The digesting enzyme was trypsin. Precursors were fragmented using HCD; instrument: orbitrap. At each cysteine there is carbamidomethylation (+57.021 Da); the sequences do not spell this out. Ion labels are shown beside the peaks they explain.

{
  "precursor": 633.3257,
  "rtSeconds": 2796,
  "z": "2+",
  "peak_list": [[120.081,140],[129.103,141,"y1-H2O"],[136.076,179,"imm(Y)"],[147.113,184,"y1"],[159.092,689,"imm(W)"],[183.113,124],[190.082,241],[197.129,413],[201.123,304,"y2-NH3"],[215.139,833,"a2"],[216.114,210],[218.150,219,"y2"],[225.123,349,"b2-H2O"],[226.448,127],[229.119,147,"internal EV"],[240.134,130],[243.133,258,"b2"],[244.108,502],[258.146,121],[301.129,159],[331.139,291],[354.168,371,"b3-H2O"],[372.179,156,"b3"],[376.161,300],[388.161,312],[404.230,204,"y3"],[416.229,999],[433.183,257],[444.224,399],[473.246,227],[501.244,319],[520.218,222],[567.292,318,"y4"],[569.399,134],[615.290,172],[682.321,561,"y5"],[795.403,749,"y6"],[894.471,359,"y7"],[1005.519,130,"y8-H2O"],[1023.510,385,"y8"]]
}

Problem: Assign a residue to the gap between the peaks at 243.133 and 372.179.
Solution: The gap is 129.046, which matches glutamate (E), residue mass 129.043.

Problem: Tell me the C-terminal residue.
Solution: Lysine, K.

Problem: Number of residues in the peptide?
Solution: Residues: 10.

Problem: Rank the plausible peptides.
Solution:
1) ELEVLDYWAK [0.99]

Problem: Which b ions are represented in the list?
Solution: b2 and b3.

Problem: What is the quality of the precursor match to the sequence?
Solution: The calculated m/z comes out at 633.3243, for an error of +2.3 ppm.

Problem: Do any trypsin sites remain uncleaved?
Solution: The peptide contains none.

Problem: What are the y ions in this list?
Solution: y1, y2, y3, y4, y5, y6, y7 and y8.